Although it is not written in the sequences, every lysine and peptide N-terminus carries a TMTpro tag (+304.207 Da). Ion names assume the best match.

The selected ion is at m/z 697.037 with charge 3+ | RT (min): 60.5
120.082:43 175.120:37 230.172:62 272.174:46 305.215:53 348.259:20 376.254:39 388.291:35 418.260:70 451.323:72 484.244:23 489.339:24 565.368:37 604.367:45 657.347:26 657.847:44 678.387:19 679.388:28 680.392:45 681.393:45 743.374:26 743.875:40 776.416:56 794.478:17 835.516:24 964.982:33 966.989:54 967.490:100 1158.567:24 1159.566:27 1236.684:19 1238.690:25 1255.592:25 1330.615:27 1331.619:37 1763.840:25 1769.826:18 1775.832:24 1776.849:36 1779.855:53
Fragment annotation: 451.32 [y1 +K]; 565.37 [y2 +N]; 835.52 [y4 +NR]; 418.26 [y4++]; 657.35 [y8++]; 743.37 [y10++ +GD]; 376.25 [b1 +A]; 489.34 [b2 +L]; 604.37 [b3 +D]; 776.42 [b5 +GD]; 348.26 [a1]; 120.08 [Imm-F]; 305.22 [intact tag]; 743.88 [y10++ 13C]
Interpretation: ALDGDFSEDNRNK
How sure: confident
Not ruled out: none in contention
PTMs: only the fixed ones
Theoretical neutral mass: 2088.0733 Da
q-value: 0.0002
From protein: Talin-2 (Tln2, Q71LX4)
Location: 1548-1560
Organism: Mus musculus
Neutral mass: 2088.089 Da

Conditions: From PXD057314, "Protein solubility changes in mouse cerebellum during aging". The biological material was derived from Mus musculus. Recorded for this sample: run type: fraction series; material: cerebellum; fraction: 54. The protease here was trypsin. Spectra from Orbitrap Exploris 480, fragmentation method HCD.